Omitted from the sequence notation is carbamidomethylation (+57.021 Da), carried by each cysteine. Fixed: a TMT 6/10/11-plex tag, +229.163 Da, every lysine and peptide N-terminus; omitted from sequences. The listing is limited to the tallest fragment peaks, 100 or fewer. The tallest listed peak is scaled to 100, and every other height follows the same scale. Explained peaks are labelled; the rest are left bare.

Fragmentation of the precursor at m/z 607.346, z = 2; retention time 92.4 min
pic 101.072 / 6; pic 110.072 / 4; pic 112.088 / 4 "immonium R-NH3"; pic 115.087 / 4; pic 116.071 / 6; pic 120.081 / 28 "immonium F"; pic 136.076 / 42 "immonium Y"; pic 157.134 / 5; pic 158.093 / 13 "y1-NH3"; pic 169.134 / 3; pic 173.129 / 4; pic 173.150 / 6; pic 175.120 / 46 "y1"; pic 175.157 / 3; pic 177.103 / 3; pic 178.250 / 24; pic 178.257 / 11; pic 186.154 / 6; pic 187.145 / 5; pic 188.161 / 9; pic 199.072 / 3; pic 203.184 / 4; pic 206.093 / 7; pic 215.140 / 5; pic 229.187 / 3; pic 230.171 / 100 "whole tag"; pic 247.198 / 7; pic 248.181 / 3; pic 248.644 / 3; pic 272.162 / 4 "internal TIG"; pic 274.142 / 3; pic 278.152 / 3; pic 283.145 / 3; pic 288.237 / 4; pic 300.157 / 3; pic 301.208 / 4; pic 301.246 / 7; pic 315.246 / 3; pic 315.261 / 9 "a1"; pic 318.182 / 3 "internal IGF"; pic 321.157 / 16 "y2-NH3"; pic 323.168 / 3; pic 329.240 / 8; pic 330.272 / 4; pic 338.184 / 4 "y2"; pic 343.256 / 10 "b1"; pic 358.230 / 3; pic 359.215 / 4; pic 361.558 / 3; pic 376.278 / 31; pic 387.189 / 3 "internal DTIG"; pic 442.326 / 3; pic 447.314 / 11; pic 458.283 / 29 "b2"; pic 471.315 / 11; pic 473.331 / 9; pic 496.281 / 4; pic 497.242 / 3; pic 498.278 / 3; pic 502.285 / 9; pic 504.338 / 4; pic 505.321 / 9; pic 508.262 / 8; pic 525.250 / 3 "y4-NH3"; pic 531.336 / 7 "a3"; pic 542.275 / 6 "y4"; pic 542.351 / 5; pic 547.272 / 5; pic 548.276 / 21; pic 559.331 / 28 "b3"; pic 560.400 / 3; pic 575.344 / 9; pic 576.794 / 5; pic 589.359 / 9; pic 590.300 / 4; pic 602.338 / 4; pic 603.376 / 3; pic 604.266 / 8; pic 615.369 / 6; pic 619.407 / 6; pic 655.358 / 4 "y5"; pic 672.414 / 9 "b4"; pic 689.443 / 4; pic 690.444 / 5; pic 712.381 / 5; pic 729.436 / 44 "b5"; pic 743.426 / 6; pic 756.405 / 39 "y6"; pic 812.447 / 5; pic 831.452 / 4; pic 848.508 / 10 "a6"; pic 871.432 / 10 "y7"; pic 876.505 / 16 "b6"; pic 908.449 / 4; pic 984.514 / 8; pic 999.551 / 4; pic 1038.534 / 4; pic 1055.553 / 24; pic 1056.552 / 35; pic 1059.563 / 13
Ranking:
#1 LDTIGFYR [99%]
Modifications: only the fixed ones
Molecular formula: C54[13C]4H89N12[15N]O15
Calculated monoisotopic mass: 1212.6706 Da
Backbone bonds with an ion: 7 of 7
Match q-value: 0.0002
Species: Desulfitobacterium hafniense
Neutral mass: 1212.677 Da

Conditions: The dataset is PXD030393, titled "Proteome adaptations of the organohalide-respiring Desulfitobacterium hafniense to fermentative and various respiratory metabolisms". Species of origin: Desulfitobacterium hafniense DCB-2. Experimental condition: strain: DCB-2; material: cells; extract: OFF-Gel peptide fraction; fraction: 07. The peptides come from proteins digested with trypsin. Which instrument and fragmentation? Orbitrap Fusion Lumos and HCD.